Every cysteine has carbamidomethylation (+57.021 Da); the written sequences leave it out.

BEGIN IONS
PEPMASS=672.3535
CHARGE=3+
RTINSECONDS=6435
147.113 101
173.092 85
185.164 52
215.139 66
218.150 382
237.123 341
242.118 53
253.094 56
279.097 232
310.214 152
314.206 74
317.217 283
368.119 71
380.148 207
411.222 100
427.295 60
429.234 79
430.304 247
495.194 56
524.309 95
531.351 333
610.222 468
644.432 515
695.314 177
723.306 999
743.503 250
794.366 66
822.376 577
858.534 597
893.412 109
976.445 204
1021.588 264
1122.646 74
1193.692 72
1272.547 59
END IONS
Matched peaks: y1 (147.11), int AT (173.09), int LT (215.14), y2 (218.15), int HD (253.09), int YD (279.10), y6-NH3^2 (314.21), y3 (317.22), int HDD (368.12), int TYD (380.15), int VLTL (427.30), int DVLT (429.23), y4 (430.30), b4 (495.19), y5 (531.35), b5 (610.22), y6 (644.43), a6 (695.31), b6 (723.31), y7 (743.50), b7 (822.38), y8 (858.53), b8 (893.41), b9-H2O (976.45), y9 (1021.59), y10 (1122.65), y11 (1193.69), b11 (1272.55)
Top candidate: NQHDDIVATYDVLTLVAK - 0.99
Mods: none
Monoisotopic mass: 2014.0371 Da
Error: +0.8 ppm
Bonds covered: 14 of 17
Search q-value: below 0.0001
Neutral mass: 2014.039 Da
Order not shown by the fragments: N1-D4

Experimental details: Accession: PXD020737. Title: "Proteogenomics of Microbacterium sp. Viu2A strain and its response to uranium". Organism of origin: Microbacterium sp. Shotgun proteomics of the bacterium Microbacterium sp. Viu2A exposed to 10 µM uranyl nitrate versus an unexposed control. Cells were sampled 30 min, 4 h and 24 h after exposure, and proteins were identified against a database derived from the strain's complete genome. Conditions of this sample: strain: Viu2A. Proteins were digested with trypsin. For these measurements the instrument was Q Exactive HF.